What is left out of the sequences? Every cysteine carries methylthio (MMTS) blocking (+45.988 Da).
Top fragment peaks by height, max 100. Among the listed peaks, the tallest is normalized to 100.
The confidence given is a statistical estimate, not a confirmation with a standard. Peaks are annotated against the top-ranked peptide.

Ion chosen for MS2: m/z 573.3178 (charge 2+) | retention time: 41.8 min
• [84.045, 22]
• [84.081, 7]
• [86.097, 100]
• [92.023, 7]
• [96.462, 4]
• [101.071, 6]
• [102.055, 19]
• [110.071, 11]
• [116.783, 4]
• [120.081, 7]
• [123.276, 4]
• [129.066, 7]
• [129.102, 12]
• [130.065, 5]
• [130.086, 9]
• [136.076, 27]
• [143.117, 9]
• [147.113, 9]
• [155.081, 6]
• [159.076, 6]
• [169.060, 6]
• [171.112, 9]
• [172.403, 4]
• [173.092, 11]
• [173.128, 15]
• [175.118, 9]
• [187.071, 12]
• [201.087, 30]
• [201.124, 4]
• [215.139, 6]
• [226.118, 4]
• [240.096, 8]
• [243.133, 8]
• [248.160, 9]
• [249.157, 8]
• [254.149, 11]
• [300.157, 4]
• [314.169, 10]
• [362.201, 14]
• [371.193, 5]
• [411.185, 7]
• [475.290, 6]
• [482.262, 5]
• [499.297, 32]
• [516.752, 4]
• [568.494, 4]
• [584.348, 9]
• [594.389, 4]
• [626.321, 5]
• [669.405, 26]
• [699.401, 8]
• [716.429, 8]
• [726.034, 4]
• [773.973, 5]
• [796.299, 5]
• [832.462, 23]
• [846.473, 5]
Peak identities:
m/z 84.045: Imm-E-18
m/z 84.081: Imm-K-17
m/z 86.097: Imm-L/I
m/z 101.071: Imm-Q
m/z 102.055: a1
m/z 129.102: y1-18
m/z 130.086: y1-17
m/z 147.113: y1
m/z 159.076: a2
m/z 169.060: b2-18
m/z 187.071: b2
m/z 248.160: y2
m/z 300.157: b3
m/z 362.201: y3
m/z 371.193: int IEQ
m/z 411.185: b4-18
m/z 475.290: y4
m/z 699.401: y6-17
m/z 716.429: y6
Peptide call: EGIEQLINTK at M+1, probability 0.85
Chemical formula: C49H85N13O18
Backbone bonds with an ion: 7 of 9
Stretches of unproven order: E1-G2, Q5-L6
Likely also present: AELYGIPQVR/2 at m/z 573.32, with y1 175.118, b2 201.087, b3 314.169, y4 499.297, y6 669.405, y7 832.462

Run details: The sample was prepared from Diaphorina citri. Protein cleavage by trypsin. Acquisition instrument: Q Exactive.